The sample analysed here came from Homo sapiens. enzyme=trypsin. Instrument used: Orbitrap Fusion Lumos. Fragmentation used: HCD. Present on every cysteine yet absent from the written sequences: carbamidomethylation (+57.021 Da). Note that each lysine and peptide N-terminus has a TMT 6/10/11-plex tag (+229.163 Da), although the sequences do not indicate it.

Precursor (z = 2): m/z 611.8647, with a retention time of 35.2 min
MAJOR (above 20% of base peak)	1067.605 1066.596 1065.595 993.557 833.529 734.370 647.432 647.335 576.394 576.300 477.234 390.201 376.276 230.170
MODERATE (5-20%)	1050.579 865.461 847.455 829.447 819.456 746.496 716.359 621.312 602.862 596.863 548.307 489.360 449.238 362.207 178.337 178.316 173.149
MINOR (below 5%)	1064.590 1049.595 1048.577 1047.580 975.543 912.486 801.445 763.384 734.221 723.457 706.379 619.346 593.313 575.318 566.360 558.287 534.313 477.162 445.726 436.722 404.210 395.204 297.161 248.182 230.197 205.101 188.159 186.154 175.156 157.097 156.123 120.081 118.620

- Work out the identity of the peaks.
  230.170 [whole tag] | 362.207 [a1] | 376.276 [y1] | 390.201 [b1] | 449.238 [a2] | 477.234 [b2] | 489.360 [y2] | 548.307 [a3] | 558.287 [b3-H2O] | 576.300 [b3] | 576.394 [y3] | 602.862 [prec-H2O++] | 619.346 [a4] | 647.335 [b4] | 647.432 [y4] | 706.379 [a5] | 716.359 [b5-H2O] | 734.370 [b5] | 746.496 [y5] | 819.456 [a6] | 829.447 [b6-H2O] | 833.529 [y6] | 847.455 [b6]

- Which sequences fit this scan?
  CSVASIK
Match probability: 99%
Next best: none

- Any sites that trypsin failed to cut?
  None.